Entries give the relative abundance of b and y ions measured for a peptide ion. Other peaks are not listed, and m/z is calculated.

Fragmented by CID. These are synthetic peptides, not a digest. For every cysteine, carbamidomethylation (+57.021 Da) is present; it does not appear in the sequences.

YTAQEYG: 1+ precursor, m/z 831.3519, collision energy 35
[265.118]=40 b2+
[368.145]=20 y3+
[464.214]=200 b4+
[496.204]=80 y4+
[567.241]=120 y5+
[593.257]=709 b5+
[668.289]=30 y6+
[756.320]=999 b6+

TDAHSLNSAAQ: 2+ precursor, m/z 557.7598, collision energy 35
[217.082]=10 b2+
[218.114]=190 y2+
[256.609]=30 b5++
[288.119]=60 b3+
[289.151]=50 y3+
[313.151]=30 b6++
[370.172]=10 b7++
[376.183]=110 y4+
[413.688]=30 b8++
[425.178]=50 b4+
[449.207]=110 b9++
[484.725]=300 b10++
[490.226]=80 y5+
[512.210]=150 b5+
[603.310]=30 y6+
[625.294]=70 b6+
[690.342]=60 y7+
[739.337]=140 b7+
[826.369]=150 b8+
[827.401]=30 y8+
[897.406]=440 b9+
[898.438]=200 y9+
[968.443]=999 b10+

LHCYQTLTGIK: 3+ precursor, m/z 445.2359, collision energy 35
[251.150]=200 b2+
[316.703]=67 y6++
[317.218]=266 y3+
[351.655]=733 b5++
[380.732]=67 y7++
[402.179]=333 b6++
[411.181]=133 b3+
[418.266]=999 y4+
[458.721]=200 b7++
[509.245]=67 b8++
[531.350]=466 y5+
[542.279]=266 y9++
[574.244]=266 b4+
[594.298]=67 b10++
[632.398]=866 y6+
[702.303]=133 b5+
[803.350]=67 b6+

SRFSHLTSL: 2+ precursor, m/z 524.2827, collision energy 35
[219.134]=90 y2+
[244.140]=20 b2+
[285.666]=10 y5++
[308.154]=120 b5++
[320.182]=90 y3+
[364.696]=340 b6++
[391.209]=20 b3+
[415.219]=999 b7++
[433.266]=40 y4+
[458.735]=450 b8++
[478.241]=60 b4+
[570.325]=20 y5+
[615.300]=360 b5+
[728.384]=500 b6+
[804.425]=20 y7+
[829.432]=110 b7+

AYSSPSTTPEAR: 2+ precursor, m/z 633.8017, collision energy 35
[235.108]=160 b2+
[246.156]=40 y2+
[322.140]=60 b3+
[381.193]=10 y7++
[409.172]=80 b4+
[429.719]=280 y8++
[472.251]=370 y4+
[473.235]=170 y9++
[506.225]=20 b5+
[516.751]=150 y10++
[573.299]=130 y5+
[593.257]=20 b6+
[598.283]=40 y11++
[674.347]=60 y6+
[694.304]=50 b7+
[761.379]=80 y7+
[795.352]=130 b8+
[858.432]=999 y8+
[945.464]=150 y9+
[1021.447]=30 b10+
[1032.496]=300 y10+
[1092.484]=10 b11+

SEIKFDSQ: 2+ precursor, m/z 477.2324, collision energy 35
[147.076]=60 y1+
[217.082]=619 b2+
[234.108]=100 y2+
[330.166]=160 b3+
[349.135]=20 y3+
[369.195]=20 y6++
[404.198]=30 b7++
[433.716]=10 y7++
[458.261]=50 b4+
[496.204]=80 y4+
[605.329]=40 b5+
[624.299]=430 y5+
[720.356]=210 b6+
[737.383]=999 y6+
[807.388]=200 b7+

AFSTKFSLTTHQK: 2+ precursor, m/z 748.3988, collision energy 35
[275.171]=67 y2+
[306.145]=22 b3+
[364.208]=22 y6++
[407.193]=44 b4+
[412.230]=111 y3+
[441.740]=333 b8++
[481.259]=44 y8++
[492.263]=22 b9++
[513.278]=133 y4+
[535.287]=67 b5+
[545.306]=67 y9++
[595.830]=111 y10++
[611.317]=89 b11++
[614.326]=222 y5+
[639.346]=355 y11++
[675.346]=444 b12++
[682.356]=222 b6+
[712.880]=999 y12++
[727.410]=377 y6+
[769.388]=44 b7+
[814.442]=466 y7+
[882.472]=89 b8+
[961.510]=799 y8+
[983.520]=111 b9+
[1084.567]=89 b10+
[1089.605]=133 y9+
[1190.653]=44 y10+
[1221.626]=200 b11+
[1277.685]=44 y11+
[1349.685]=22 b12+

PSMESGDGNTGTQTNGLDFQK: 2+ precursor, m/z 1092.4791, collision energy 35
[316.133]=26 b3+
[422.240]=355 y3+
[445.175]=223 b4+
[532.207]=66 b5+
[537.267]=368 y4+
[589.229]=92 b6+
[650.351]=92 y5+
[655.323]=13 y12++
[704.256]=776 b7+
[707.372]=460 y6+
[712.344]=105 y13++
[761.277]=105 b8+
[798.368]=26 y15++
[821.415]=526 y7+
[826.879]=26 y16++
[870.395]=105 y17++
[875.320]=315 b9+
[922.463]=841 y8+
[934.917]=92 y18++
[976.368]=145 b10+
[1000.437]=263 y19++
[1033.389]=250 b11+
[1043.953]=66 y20++
[1050.521]=237 y9+
[1134.437]=92 b12+
[1151.569]=210 y10+
[1208.591]=749 y11+
[1262.495]=197 b13+
[1309.638]=592 y12+
[1363.543]=66 b14+
[1423.681]=145 y13+
[1477.586]=197 b15+
[1480.703]=999 y14+
[1534.607]=53 b16+
[1595.730]=158 y15+
[1647.692]=79 b17+
[1652.751]=158 y16+
[1739.783]=210 y17+
[1762.719]=315 b18+
[1868.826]=53 y18+
[1909.787]=26 b19+

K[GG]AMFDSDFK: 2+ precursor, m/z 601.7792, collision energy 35
[294.181]=599 y2+
[296.649]=30 b4++
[314.182]=290 b2+
[354.163]=10 b5++
[409.208]=30 y3+
[445.223]=350 b3+
[496.240]=390 y4+
[592.291]=340 b4+
[611.267]=150 y5+
[707.318]=260 b5+
[758.336]=490 y6+
[794.350]=30 b6+
[889.376]=999 y7+
[909.377]=679 b7+
[960.413]=130 y8+
[1056.446]=160 b8+

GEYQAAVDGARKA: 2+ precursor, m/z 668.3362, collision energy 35
[218.150]=20 y2+
[350.135]=80 b3+
[374.251]=30 y3+
[429.743]=20 y9++
[445.288]=40 y4+
[478.193]=30 b4+
[493.773]=50 y10++
[502.310]=829 y5+
[549.230]=100 b5+
[559.765]=30 b11++
[575.304]=529 y11++
[617.337]=999 y6+
[620.267]=320 b6+
[623.812]=130 b12++
[639.826]=30 y12++
[716.405]=360 y7+
[719.336]=280 b7+
[787.442]=350 y8+
[834.363]=180 b8+
[858.479]=370 y9+
[891.384]=20 b9+
[962.421]=10 b10+
[986.538]=50 y10+
[1118.522]=60 b11+
[1149.601]=20 y11+

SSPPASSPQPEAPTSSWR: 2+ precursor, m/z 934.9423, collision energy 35
[440.214]=10 b5+
[527.246]=10 b6+
[614.278]=40 b7+
[733.363]=80 y6+
[804.400]=40 y7+
[839.389]=90 b9+
[847.910]=999 y16++
[1030.495]=130 y9+
[1065.485]=20 b11+
[1136.522]=40 b12+
[1255.607]=130 y11+
[1342.639]=40 y12+
[1429.671]=20 y13+

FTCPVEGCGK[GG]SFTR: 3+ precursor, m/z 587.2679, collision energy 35
[249.123]=100 b2+
[276.167]=20 y2+
[376.706]=20 y5++
[405.217]=40 y6++
[409.154]=70 b3+
[423.235]=40 y3+
[485.232]=50 y7++
[506.207]=20 b4+
[510.267]=130 y4+
[513.743]=220 y8++
[578.264]=120 y9++
[605.275]=20 b5+
[625.768]=10 b10++
[627.798]=50 y10++
[669.284]=10 b11++
[676.325]=999 y11++
[734.318]=40 b6+
[742.818]=10 b12++
[752.405]=20 y5+
[756.340]=799 y12++
[791.339]=10 b7+
[806.864]=80 y13++
[809.426]=40 y6+
[1026.479]=40 y8+
[1155.521]=20 y9+

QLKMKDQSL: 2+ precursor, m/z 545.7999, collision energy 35
[219.134]=172 y2+
[242.150]=138 b2+
[251.146]=69 b4++
[347.193]=517 y3+
[361.181]=103 y6++
[372.707]=138 b6++
[425.229]=207 y7++
[436.737]=276 b7++
[462.219]=482 y4+
[480.253]=999 b8++
[481.771]=310 y8++
[501.285]=344 b4+
[590.314]=413 y5+
[629.380]=69 b5+
[721.355]=551 y6+
[744.407]=379 b6+
[849.450]=551 y7+
[872.466]=69 b7+

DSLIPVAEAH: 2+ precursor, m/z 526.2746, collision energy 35
[312.161]=10 y6++
[316.150]=180 b3+
[425.245]=20 y8++
[427.194]=10 y4+
[429.234]=569 b4+
[468.761]=20 y9++
[623.315]=999 y6+
[625.356]=20 b6+
[736.399]=80 y7+
[849.483]=20 y8+